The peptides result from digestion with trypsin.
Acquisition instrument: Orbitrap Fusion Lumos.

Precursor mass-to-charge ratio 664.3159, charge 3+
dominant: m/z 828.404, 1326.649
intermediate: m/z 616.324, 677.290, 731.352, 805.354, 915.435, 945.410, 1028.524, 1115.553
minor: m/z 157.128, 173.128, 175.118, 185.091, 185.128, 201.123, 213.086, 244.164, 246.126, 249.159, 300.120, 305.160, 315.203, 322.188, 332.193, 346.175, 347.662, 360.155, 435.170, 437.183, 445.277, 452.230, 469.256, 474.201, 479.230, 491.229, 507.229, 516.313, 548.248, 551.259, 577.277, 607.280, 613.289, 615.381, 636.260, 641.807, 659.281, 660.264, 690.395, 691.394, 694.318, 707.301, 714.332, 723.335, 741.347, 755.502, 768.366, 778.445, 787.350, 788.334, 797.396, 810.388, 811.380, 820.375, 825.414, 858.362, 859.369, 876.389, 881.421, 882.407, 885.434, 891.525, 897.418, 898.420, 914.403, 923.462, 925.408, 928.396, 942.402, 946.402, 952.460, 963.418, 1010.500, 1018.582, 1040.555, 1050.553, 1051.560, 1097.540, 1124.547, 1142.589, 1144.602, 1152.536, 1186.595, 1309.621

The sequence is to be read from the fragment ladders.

For the precursor at m/z 664.3159 in charge state 3+, the neutral mass is 1989.926 Da.

y series, read from the C-terminus, beginning at water plus a proton (19.018):
y1 175.118: +156.100 = R
y2 322.188: +147.070 = F
y3 469.256: +147.068 = F
y4 616.324: +147.068 = F
y5 731.352: +115.028 = D
y6 828.404: +97.052 = P
y7 915.435: +87.031 = S
y8 1028.524: +113.089 = L/I
y9 1115.553: +87.029 = S
y10 1186.595: +71.042 = A
Step from the last y ion to MH+: 804.34 = an unresolved gap

b series (read from the N-terminus; start 1.007, a proton):
b 491.229: +490.222 = an unresolved gap
b 548.248: +57.019 = G
b 677.290: +129.042 = E
b 805.354: +128.064 = Q
b 876.389: +71.035 = A
b 963.418: +87.029 = S

Combined: [490.222 Da]GEQASLSPDFFFR. These steps give only the mass of each gap. L stands for leucine or isoleucine, which have the same mass.

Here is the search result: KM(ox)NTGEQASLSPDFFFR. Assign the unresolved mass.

KM(ox)NT weighs 490.221, for the gap of 490.222.
Its calculated mass is 1989.925 Da, and the precursor gives 1989.926.

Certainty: 0.99
Annotated peaks: int(SL-CO) = 173.128, y1 = 175.118, int(SP) = 185.091, int(SL) = 201.123, int(PD) = 213.086, int(SPD) = 300.120, y2-NH3 = 305.160, y2 = 322.188, int(PDF) = 360.155, y3-NH3 = 452.230, y3 = 469.256, b4-NH3 = 474.201, b4 = 491.229, b5 = 548.248, y4 = 616.324, b6-H2O = 659.281, b6-NH3 = 660.264, b6 = 677.290, y5-NH3 = 714.332, y5 = 731.352, b7-H2O = 787.350, b7-NH3 = 788.334, b7 = 805.354, y6-H2O = 810.388, y6-NH3 = 811.380, y6 = 828.404, b8-NH3 = 859.369, b8 = 876.389, y7-H2O = 897.418, y7-NH3 = 898.420, y7 = 915.435, b9-H2O = 945.410, b9-NH3 = 946.402, b9 = 963.418, y8-H2O = 1010.500, y8 = 1028.524, y9-H2O = 1097.540, y9 = 1115.553, y10 = 1186.595